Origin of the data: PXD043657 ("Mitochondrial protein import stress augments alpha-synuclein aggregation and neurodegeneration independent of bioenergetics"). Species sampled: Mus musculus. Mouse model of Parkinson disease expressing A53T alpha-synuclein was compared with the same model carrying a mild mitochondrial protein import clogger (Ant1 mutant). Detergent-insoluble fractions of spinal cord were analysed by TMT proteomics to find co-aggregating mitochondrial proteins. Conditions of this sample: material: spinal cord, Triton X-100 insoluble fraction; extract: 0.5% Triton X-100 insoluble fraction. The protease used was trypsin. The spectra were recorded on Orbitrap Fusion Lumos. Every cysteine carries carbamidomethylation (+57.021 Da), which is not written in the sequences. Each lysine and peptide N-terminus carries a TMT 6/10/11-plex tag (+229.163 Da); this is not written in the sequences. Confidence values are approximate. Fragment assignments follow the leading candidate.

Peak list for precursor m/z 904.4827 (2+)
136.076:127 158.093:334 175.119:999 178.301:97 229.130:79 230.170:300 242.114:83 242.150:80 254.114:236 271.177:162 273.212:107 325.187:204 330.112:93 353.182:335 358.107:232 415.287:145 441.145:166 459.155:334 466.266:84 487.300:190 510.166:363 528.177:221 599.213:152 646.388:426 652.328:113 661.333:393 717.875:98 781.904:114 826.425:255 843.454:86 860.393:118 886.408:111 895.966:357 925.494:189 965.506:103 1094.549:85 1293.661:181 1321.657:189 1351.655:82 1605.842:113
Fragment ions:
136.076  imm Y
158.093  y(1)-NH3+
175.119  y(1)+
229.130  y(2)-NH3+
230.170  tag ion
242.150  internal LQ
273.212  a(1)+
487.300  y(4)+
652.328  b(9)-H2O++
661.333  b(9)++
717.875  b(10)++
781.904  b(11)++
826.425  b(5)-NH3+
843.454  b(5)+
895.966  prec-NH3++
925.494  b(6)-NH3+
965.506  y(8)+
1094.549  y(9)+
1293.661  a(9)+
1321.657  b(9)+
1351.655  y(11)+
Suggested sequence: ARQEEVYSELQAR
Estimated confidence: 99%
Modifications: only the fixed ones
Chemical formula: C74[13C]4H127N22[15N]O26
Monoisotopic mass: 1806.9427 Da
Share of listed intensity explained: 55%
Bond coverage: 7 of 12
Protein: Plectin (Plec, Q9QXS1)
Residues: 3363-3375
Stretches of unproven order: A1-R2, Q3-E4, V6-E9